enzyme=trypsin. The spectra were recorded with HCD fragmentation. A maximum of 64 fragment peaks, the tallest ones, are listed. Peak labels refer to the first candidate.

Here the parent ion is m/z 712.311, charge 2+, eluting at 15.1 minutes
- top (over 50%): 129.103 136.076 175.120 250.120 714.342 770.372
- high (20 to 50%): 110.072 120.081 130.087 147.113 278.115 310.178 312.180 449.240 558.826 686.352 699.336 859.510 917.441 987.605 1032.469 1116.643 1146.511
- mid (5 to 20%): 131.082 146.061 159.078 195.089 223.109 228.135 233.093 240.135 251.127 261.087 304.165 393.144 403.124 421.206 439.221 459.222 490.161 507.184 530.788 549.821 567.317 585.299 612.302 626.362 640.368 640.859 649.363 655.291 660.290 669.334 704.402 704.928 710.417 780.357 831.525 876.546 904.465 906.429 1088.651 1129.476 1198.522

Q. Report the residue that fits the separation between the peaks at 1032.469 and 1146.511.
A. The gap is 114.042, which matches asparagine (N), residue mass 114.043.

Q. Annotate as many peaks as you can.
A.
175.120 → y1 +R
312.180 → y2 +H
449.240 → y3 +H
612.302 → y4 +Y
699.336 → y5 +S
770.372 → y6 +A
917.441 → y7 +F
459.222 → y7++
1032.469 → y8 +D
1146.511 → y9 +N
655.291 → y10++ +Y
278.115 → b2 +NY
507.184 → b4 +ND
1129.476 → y9-NH3
261.087 → b2-NH3
490.161 → b4-NH3
250.120 → a2
131.082 → int. AS-CO
159.078 → int. AS
393.144 → int. YND
110.072 → imm H
120.081 → imm F
136.076 → imm Y

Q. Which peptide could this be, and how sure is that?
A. NYNDFASYHHR
ID confidence: 99%